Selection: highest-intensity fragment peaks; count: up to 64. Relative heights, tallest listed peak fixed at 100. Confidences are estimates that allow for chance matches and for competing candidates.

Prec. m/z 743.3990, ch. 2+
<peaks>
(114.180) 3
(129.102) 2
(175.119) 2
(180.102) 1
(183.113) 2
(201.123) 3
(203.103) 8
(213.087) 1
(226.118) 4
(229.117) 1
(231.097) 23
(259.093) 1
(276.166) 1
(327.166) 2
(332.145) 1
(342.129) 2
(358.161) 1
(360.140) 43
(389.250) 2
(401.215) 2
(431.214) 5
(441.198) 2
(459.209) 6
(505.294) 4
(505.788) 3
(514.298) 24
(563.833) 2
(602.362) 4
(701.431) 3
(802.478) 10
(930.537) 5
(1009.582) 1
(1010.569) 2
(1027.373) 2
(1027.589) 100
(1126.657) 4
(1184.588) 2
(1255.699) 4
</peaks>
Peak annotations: 175.119 y1 | 276.166 y2 | 389.250 y3 | 602.362 y5 | 701.431 y6 | 802.478 y7 | 930.537 y8 | 1027.589 y9 | 514.298 y9^2 | 1126.657 y10 | 563.833 y10^2 | 1255.699 y11 | 231.097 b2 | 360.140 b3 | 459.209 b4 | 1009.582 y9-H2O | 1010.569 y9-NH3 | 505.294 y9-H2O^2 | 505.788 y9-NH3^2 | 213.087 b2-H2O | 342.129 b3-H2O | 441.198 b4-H2O | 203.103 a2 | 332.145 a3 | 431.214 a4 | 183.113 internal TV-H2O | 201.123 internal TV | 226.118 internal PQ | 229.117 internal EV | 259.093 internal EE | 327.166 internal PQT | 358.161 internal EEV
Call: TEEVPQTVNVITR, probability 0.99
Mods: none
Formula: C63H108N18O23
Monoisotopic mass: 1484.7835 Da
Precursor mass error: -0.0 ppm
Intensity explained: 96%
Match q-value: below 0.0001
Protein: TonB-dependent receptor (Amuc_0336, B2UMW9)
Organism: Akkermansia muciniphila
Neutral mass: 1484.783 Da

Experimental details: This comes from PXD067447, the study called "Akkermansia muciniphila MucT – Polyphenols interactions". Organism: Akkermansia muciniphila ATCC BAA-835. Experimental condition: strain: MucT (ATCC BAA-835); material: cells; medium: basal medium; treatment: vehicle control; time: 21 h. Protease for the digest: trypsin. Fragmentation: HCD; instrument: Orbitrap Exploris 480.